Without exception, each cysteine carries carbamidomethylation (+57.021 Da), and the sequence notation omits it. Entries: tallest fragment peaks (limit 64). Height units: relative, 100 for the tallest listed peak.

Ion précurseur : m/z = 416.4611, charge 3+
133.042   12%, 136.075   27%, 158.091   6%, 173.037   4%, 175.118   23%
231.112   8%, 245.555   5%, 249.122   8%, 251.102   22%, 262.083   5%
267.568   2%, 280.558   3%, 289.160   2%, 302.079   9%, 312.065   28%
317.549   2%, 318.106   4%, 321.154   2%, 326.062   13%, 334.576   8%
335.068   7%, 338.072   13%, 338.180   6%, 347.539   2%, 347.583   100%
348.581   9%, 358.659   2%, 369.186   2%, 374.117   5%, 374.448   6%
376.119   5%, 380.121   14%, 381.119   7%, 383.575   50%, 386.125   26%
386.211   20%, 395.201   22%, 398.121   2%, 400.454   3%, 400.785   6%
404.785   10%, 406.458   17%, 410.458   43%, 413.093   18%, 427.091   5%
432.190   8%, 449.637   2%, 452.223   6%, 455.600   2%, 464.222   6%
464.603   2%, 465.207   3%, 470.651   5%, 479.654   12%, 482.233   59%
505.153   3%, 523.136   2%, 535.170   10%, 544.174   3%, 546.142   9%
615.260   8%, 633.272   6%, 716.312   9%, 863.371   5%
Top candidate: CEYCDSGYR with a calcium ion in place of two protons (+37.947 Da); the site is not settled
Estimated probability: 0.90
Organism: Homo sapiens
Ion assignments:
133.042   12% a1+, 136.075   27% imm Y, 158.091   6% y1-NH3+, 173.037   4% unknown, 175.118   23% y1+
231.112   8% unknown, 245.555   5% unknown, 249.122   8% unknown, 251.102   22% unknown, 262.083   5% a2+
267.568   2% unknown, 280.558   3% unknown, 289.160   2% unknown, 302.079   9% unknown, 312.065   28% unknown
317.549   2% unknown, 318.106   4% y5++, 321.154   2% y2-NH3+, 326.062   13% unknown, 334.576   8% unknown
335.068   7% unknown, 338.072   13% unknown, 338.180   6% y2+, 347.539   2% unknown, 347.583   100% unknown
348.581   9% unknown, 358.659   2% unknown, 369.186   2% unknown, 374.117   5% unknown, 374.448   6% unknown
376.119   5% unknown, 380.121   14% unknown, 381.119   7% unknown, 383.575   50% unknown, 386.125   26% unknown
386.211   20% unknown, 395.201   22% y3+, 398.121   2% y6++, 400.454   3% unknown, 400.785   6% unknown
404.785   10% unknown, 406.458   17% unknown, 410.458   43% p-H2O+++, 413.093   18% unknown, 427.091   5% unknown
432.190   8% unknown, 449.637   2% unknown, 452.223   6% unknown, 455.600   2% unknown, 464.222   6% y4-H2O+
464.603   2% unknown, 465.207   3% y4-NH3+, 470.651   5% y7-H2O++, 479.654   12% y7++, 482.233   59% y4+
505.153   3% unknown, 523.136   2% unknown, 535.170   10% y8-H2O++, 544.174   3% y8++, 546.142   9% unknown
615.260   8% unknown, 633.272   6% unknown, 716.312   9% unknown, 863.371   5% unknown

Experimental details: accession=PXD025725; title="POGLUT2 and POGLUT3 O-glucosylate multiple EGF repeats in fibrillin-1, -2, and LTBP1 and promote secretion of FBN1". Sample source (organism): Homo sapiens. The sample: strain: HEK293T; material: recombinant protein purified from conditioned medium; genotype: wild type; protein: LTBP1. Peptides were produced with trypsin as the protease. Instrument: Q Exactive (fragmentation by HCD).